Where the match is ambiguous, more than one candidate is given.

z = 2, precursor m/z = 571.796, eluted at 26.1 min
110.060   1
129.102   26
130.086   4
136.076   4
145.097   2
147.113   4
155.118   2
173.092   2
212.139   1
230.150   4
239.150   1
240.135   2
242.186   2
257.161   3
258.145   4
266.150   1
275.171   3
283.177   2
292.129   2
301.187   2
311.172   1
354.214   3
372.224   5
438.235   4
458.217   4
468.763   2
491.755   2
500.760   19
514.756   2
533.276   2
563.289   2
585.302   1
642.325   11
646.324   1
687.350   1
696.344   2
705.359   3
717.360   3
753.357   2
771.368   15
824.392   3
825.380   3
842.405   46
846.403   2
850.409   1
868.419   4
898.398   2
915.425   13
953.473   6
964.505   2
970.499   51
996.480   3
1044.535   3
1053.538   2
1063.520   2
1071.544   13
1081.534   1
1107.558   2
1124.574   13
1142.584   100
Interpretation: ATKAEGFYQK [0.99]
Bonds covered: 9 of 9; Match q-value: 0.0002; From protein: Microtubule-associated protein 1A (MAP1A, P78559); Location: 674-683; Protein's organism: Homo sapiens; Precursor neutral mass: 1141.577 Da; Residues whose order the peaks leave open: none
Identified fragments:
110.060   1 <unknown>
129.102   26 <y1-H2O>
130.086   4 <y1-NH3>
136.076   4 <imm(Y)>
145.097   2 <a2>
147.113   4 <y1>
155.118   2 <unknown>
173.092   2 <b2>
212.139   1 <internal TK-H2O>
230.150   4 <internal TK>
239.150   1 <unknown>
240.135   2 <unknown>
242.186   2 <unknown>
257.161   3 <y2-H2O>
258.145   4 <y2-NH3>
266.150   1 <unknown>
275.171   3 <y2>
283.177   2 <b3-H2O>
292.129   2 <internal YQ>
301.187   2 <b3>
311.172   1 <unknown>
354.214   3 <b4-H2O>
372.224   5 <b4>
438.235   4 <y3>
458.217   4 <unknown>
468.763   2 <unknown>
491.755   2 <unknown>
500.760   19 <unknown>
514.756   2 <unknown>
533.276   2 <unknown>
563.289   2 <unknown>
585.302   1 <y4>
642.325   11 <y5>
646.324   1 <unknown>
687.350   1 <b7-H2O>
696.344   2 <unknown>
705.359   3 <b7>
717.360   3 <unknown>
753.357   2 <y6-H2O>
771.368   15 <y6>
824.392   3 <y7-H2O>
825.380   3 <y7-NH3>
842.405   46 <y7>
846.403   2 <unknown>
850.409   1 <b8-H2O>
868.419   4 <b8>
898.398   2 <unknown>
915.425   13 <unknown>
953.473   6 <y8-NH3>
964.505   2 <unknown>
970.499   51 <y8>
996.480   3 <b9>
1044.535   3 <unknown>
1053.538   2 <y9-H2O>
1063.520   2 <unknown>
1071.544   13 <y9>
1081.534   1 <unknown>
1107.558   2 <unknown>
1124.574   13 <unknown>
1142.584   100 <p>

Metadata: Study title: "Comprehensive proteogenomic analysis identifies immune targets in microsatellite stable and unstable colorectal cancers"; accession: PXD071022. The sample comes from Homo sapiens. Sample details: material: primary tumor tissue (colon); clinical group: gastrointestinal stromal tumor; extract: HLA class I peptides (W6/32 immunoprecipitation). Digestion protocol: none (no protease). Tandem mass spectra were obtained on Orbitrap Ascend.